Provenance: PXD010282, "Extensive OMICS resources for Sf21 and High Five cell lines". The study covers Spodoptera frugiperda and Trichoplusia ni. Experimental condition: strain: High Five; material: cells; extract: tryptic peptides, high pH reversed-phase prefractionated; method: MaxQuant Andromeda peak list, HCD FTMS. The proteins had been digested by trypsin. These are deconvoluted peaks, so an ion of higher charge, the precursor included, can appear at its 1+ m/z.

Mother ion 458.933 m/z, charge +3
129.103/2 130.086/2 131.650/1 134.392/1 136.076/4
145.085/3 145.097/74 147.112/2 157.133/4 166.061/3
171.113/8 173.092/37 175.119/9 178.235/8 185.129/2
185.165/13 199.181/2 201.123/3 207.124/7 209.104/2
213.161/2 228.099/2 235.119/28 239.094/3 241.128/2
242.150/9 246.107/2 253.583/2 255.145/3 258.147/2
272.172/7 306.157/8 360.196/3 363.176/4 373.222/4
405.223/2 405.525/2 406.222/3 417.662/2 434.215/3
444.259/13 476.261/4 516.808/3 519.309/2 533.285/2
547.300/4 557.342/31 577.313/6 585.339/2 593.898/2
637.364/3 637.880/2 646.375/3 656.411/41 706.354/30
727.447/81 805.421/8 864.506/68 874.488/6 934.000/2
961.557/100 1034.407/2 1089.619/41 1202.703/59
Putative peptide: TALGAPHAVLATPR
Assignment confidence: near certain
Modifications: none
Elemental formula: C61H103N19O17
Theoretical neutral mass: 1373.7779 Da
Share of listed intensity explained: 83%
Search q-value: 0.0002
Neutral mass: 1373.777 Da
Order taken from the database: T1-A2, G4-A5
Peak labels:
175.119: y1
272.172: y2
373.222: y3
444.259: y4
557.342: y5
656.411: y6
727.447: y7
864.506: y8
961.557: y9
1089.619: y11
1202.703: y12
173.092: b2
360.196: b8++
255.145: y2-NH3
145.097: a2
157.133: int(AL-CO)
171.113: int(LG)
185.129: int(AL)
185.165: int(VL-CO)
207.124: int(PH-CO)
209.104: int(HA)
213.161: int(VL)
235.119: int(PH)
242.150: int(ALG)
306.157: int(APH)
363.176: int(GAPH)
405.223: int(PHAV)